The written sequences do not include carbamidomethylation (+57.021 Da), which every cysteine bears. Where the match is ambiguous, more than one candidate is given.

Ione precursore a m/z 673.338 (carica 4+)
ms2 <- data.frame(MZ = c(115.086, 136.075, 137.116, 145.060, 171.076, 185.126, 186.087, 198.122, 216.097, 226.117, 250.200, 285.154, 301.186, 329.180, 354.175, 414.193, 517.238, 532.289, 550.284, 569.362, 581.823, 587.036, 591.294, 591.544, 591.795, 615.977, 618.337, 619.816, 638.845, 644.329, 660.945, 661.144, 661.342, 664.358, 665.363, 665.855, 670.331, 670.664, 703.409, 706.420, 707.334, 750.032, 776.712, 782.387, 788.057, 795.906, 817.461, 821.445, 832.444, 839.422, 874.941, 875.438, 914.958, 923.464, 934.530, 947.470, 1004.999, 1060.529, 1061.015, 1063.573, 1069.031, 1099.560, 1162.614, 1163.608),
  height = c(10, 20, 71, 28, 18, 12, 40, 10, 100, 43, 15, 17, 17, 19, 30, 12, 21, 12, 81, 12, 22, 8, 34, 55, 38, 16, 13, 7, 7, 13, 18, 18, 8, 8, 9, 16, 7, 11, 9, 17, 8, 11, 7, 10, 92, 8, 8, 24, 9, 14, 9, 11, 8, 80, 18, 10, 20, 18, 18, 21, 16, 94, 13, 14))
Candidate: SGALPQQYPASGENKSKDESQSLLR
Chance of being right: 0.99
PTMs: none
Elemental formula: C113H184N34O42
Theoretical neutral mass: 2689.3307 Da
Matched intensity: 40%
Protein match: Zinc finger transcription factor Trps1 (TRPS1, Q9UHF7)
Measured neutral mass: 2689.323 Da
Residues the ladder does not order: S1-G2, P5-Q6, G12-K15, S16-K17, S20-R25
Interpreted peaks: {"136.075": "Y immonium", "145.060": "b2", "216.097": "b3", "301.186": "a4", "329.180": "b4", "354.175": "int(PQQ)", "517.238": "int(PQQY)", "615.977": "y17³⁺", "670.331": "y18³⁺", "670.664": "y18³⁺ iso1", "703.409": "y6", "788.057": "y21³⁺", "795.906": "y14²⁺", "832.444": "y7", "839.422": "y15²⁺", "874.941": "y16²⁺", "875.438": "y16²⁺ iso1", "914.958": "y17-NH3²⁺", "923.464": "y17²⁺", "947.470": "y8", "1004.999": "y18²⁺", "1069.031": "y19²⁺", "1162.614": "y10", "1163.608": "y10 iso1"}

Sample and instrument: Sample origin: Homo sapiens. Sample details: extract: whole proteome; method: triplex SILAC (light/medium/heavy), basic reversed-phase fractionation, Q Exactive; silac mix: light lenalidomide 1 uM, medium lenalidomide 10 uM, heavy DMSO; fraction: 21. The protein sample was treated with trypsin for digestion. Which fragmentation method? HCD.